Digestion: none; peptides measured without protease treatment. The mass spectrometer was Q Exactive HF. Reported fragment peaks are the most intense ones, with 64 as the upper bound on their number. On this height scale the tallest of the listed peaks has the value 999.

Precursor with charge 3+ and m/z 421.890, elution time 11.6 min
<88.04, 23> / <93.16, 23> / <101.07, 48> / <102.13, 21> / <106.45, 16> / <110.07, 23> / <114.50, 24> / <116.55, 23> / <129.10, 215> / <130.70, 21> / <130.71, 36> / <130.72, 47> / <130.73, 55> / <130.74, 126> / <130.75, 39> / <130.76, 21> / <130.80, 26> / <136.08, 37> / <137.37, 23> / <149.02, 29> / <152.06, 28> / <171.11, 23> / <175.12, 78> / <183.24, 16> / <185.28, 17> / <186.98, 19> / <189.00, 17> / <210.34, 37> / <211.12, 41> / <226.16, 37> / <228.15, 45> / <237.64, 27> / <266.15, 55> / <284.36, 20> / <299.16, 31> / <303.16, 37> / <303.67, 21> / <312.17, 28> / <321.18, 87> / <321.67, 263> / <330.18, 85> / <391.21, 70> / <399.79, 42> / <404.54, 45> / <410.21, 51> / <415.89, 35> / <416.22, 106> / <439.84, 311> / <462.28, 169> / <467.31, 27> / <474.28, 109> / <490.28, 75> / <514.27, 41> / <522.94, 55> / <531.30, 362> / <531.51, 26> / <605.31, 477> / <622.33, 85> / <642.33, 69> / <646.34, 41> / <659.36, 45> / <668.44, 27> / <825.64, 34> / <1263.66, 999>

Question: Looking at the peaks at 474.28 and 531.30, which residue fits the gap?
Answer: Taking the difference yields 57.02, in agreement with glycine (G), residue mass 57.02.

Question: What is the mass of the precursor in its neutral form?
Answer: Mass (neutral) 1262.648 Da, computed as (m/z − 1.00728) × 3.

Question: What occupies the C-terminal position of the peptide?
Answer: R (arginine).

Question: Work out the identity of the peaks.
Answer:
y1	175.12
y4	474.28
y4²⁺	237.64
y5	531.30
y5²⁺	266.15
y6	659.36
y6²⁺	330.18
b2	228.15
b3	391.21
b4	490.28
b5	605.31
b5²⁺	303.16
y5-NH3	514.27
y6-NH3	642.33
y6-NH3²⁺	321.67
b2-NH3	211.12
a4	462.28
precursor-H2O³⁺	415.89
precursor-NH3³⁺	416.22
precursor	1263.66
D immonium	88.04
Q immonium	101.07
Y immonium	136.08

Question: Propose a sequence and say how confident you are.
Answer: ARYVDQGGNKR (99%)

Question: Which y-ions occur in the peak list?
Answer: y1, y4, y5 and y6.